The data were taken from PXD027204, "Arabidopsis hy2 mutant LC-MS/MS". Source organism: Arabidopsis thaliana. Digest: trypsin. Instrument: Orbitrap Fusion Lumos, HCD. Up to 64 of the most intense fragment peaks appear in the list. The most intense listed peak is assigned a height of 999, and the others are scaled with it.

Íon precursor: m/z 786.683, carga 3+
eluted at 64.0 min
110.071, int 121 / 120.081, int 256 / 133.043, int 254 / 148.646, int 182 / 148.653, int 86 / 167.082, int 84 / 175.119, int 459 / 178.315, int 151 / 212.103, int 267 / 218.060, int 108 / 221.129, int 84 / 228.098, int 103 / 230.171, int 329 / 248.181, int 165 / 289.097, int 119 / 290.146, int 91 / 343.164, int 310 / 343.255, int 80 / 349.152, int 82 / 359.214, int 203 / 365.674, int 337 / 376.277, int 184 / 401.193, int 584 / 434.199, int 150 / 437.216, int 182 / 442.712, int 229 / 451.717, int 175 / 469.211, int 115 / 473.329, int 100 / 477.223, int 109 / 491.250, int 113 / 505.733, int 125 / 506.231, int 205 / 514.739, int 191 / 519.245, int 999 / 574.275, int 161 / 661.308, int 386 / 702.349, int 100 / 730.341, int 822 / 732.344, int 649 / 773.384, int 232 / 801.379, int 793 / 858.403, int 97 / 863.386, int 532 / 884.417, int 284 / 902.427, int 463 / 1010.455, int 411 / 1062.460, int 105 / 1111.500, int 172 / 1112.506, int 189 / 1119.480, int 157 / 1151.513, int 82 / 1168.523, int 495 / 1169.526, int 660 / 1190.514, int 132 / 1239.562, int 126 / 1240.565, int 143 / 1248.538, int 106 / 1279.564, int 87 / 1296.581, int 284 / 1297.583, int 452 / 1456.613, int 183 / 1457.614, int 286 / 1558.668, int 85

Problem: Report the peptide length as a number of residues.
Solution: Residues: 19.

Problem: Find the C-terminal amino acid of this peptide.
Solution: Arginine, i.e. R.

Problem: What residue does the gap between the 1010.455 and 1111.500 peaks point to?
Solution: The observed gap, 101.045, agrees with the residue mass of threonine (T), 101.048.

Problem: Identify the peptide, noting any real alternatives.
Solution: [TMT6plex]-EC[Carbamidomethyl]PNATC[Carbamidomethyl]GAGTFMASHFDR [0.99]

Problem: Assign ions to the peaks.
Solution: 175.119 y(1)+, 290.146 y(2)+, 437.216 y(3)+, 574.275 y(4)+, 661.308 y(5)+, 732.344 y(6)+, 863.386 y(7)+, 1010.455 y(8)+, 505.733 y(8)++, 1111.500 y(9)+, 1168.523 y(10)+, 1239.562 y(11)+, 1296.581 y(12)+, 1456.613 y(13)+, 359.214 b(1)+, 519.245 b(2)+, 730.341 b(4)+, 801.379 b(5)+, 902.427 b(6)+, 1062.460 b(7)+, 1119.480 b(8)+, 1190.514 b(9)+, 1279.564 y(12)-NH3+, 884.417 b(6)-H2O+, 491.250 a(2)+, 702.349 a(4)+, 773.384 a(5)+, 212.103 internal PN, 218.060 internal C[Carbamidomethyl]G, 289.097 internal C[Carbamidomethyl]GA, 110.071 imm H, 120.081 imm F, 133.043 imm C(cam), 230.171 intact tag, 1112.506 y(9)+ M+1, 1169.526 y(10)+ M+1, 1240.565 y(11)+ M+1, 1297.583 y(12)+ M+1, 1457.614 y(13)+ M+1

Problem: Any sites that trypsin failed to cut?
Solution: There are none.

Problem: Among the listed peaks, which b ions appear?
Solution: b1, b2, b4, b5, b6, b7, b8 and b9.

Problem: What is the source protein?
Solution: Ubiquitin-ribosomal protein eS31y fusion protein (RPS27AB, P59232), residues 120 to 138; number of other genes with the same peptide: 1.